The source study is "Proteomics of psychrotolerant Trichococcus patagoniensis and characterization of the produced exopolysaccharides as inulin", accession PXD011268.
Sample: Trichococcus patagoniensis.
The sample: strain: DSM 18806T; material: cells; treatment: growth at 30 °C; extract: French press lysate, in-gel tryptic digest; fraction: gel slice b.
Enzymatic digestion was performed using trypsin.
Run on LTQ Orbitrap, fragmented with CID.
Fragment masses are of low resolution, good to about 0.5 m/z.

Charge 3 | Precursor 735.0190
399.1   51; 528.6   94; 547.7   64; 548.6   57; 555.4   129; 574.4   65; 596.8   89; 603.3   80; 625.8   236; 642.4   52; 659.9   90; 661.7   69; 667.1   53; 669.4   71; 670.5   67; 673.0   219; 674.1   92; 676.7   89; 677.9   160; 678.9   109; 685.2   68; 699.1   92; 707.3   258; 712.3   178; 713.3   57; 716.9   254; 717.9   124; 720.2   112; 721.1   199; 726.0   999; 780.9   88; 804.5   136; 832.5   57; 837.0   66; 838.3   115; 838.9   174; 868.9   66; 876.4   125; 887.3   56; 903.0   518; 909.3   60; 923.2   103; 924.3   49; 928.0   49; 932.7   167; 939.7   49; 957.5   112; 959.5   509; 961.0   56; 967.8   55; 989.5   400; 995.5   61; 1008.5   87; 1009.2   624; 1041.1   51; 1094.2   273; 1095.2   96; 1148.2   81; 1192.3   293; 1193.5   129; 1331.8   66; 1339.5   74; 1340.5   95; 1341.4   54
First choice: SVVLEDFYRPEFM[Oxidation]PSNEK
Estimated confidence: 0.99
Precursor mass error: +2.2 ppm
Species: Trichococcus patagoniensis
Order taken from the database: S1-V2, P10-F12, P14-K18
Peak assignments:
  1009.2 y16++
  903.0 y14++
  959.5 y15++
  707.3 y11++
  625.8 y10++
  721.1 y6+
  555.4 b9++
  838.3 y13++
  780.9 y12++
  574.4 y5+
  547.7 y9++
  399.1 b4+